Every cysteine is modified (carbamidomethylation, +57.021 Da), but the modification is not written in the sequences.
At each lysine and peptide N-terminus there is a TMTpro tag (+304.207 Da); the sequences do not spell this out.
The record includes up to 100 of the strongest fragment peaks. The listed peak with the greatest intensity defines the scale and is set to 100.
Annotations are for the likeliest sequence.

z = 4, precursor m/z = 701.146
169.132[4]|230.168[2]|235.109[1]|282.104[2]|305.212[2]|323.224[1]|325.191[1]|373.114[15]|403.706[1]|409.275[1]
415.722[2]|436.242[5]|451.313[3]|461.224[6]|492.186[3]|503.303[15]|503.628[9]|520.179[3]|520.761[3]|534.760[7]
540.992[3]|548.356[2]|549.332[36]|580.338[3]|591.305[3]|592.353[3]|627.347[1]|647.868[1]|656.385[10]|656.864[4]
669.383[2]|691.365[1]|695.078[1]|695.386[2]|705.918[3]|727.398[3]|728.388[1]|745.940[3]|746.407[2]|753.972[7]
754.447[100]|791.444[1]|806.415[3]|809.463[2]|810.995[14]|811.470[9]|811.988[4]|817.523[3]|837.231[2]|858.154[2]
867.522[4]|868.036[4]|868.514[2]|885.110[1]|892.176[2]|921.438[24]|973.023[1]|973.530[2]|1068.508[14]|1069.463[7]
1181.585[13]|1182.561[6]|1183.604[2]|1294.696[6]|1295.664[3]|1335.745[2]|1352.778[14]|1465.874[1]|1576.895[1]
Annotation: 451.313 is y1 +K, 409.275 is y4++ +PIR, 592.353 is y7++ +TQH, 656.385 is y8++ +Q, 705.918 is y9++ +V, 754.447 is y10++ +P, 503.303 is y10+++, 810.995 is y11++ +I, 540.992 is y11+++, 867.522 is y12++ +L, 436.242 is b1 +M, 549.332 is b2 +I, 806.415 is b4 +PC, 921.438 is b5 +D, 1068.508 is b6 +F, 1181.585 is b7 +L, 1294.696 is b8 +I, 647.868 is y8-NH3++, 745.940 is y10-NH3++, 373.114 is int(PCD), 520.179 is int(PCDF), 305.212 is cleaved tag
Top candidate: MIPCDFLIPVQTQHPIRK (almost certain)
Mods: only the fixed ones | Molecular formula: C115[13C]14H211N29[15N]4O31S2 | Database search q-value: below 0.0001 | Protein match: Glucose-6-phosphate isomerase (GPI, P06744) | Position in protein: 401-418 | Measured neutral mass: 2800.555 Da

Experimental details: The study covers Homo sapiens and Bos taurus. The sample: strain: Expi293; material: cell line tryptic peptides; treatment: Tris quench. Enzymatic digestion was performed using trypsin. The instrument was Orbitrap Ascend, and the fragmentation method was HCD.